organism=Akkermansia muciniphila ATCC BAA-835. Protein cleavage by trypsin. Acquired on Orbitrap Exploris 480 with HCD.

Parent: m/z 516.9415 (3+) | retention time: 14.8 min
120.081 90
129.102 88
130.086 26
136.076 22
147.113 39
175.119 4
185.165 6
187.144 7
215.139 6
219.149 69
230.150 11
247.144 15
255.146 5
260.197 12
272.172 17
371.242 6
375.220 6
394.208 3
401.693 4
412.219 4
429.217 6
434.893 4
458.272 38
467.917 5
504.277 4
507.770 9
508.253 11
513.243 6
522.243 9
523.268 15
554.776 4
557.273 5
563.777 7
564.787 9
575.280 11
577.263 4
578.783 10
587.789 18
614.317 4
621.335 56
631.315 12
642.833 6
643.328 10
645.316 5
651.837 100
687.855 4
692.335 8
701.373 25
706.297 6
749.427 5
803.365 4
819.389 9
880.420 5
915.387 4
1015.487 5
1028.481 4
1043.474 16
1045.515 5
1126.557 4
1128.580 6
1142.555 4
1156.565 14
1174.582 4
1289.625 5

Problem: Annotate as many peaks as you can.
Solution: 147.113 [y1 +K]; 260.197 [y2 +L]; 1045.515 [y8]; 523.268 [y8++]; 1174.582 [y9 +E]; 587.789 [y9++]; 651.837 [y10++ +K]; 434.893 [y10+++]; 701.373 [y11++ +V]; 467.917 [y11+++]; 247.144 [b2 +FV]; 504.277 [b4 +KE]; 412.219 [b6++ +YR]; 1126.557 [b9 +DST]; 563.777 [b9++]; 1289.625 [b10 +Y]; 645.316 [b10++]; 129.102 [y1-H2O]; 130.086 [y1-NH3]; 1156.565 [y9-H2O]; 578.783 [y9-H2O++]; 642.833 [y10-H2O++]; 643.328 [y10-NH3++]; 554.776 [b9-H2O++]; 219.149 [a2]; 120.081 [Imm-F]; 136.076 [Imm-Y]

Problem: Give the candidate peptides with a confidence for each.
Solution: FVKEYRDSTYLK, secure, 99%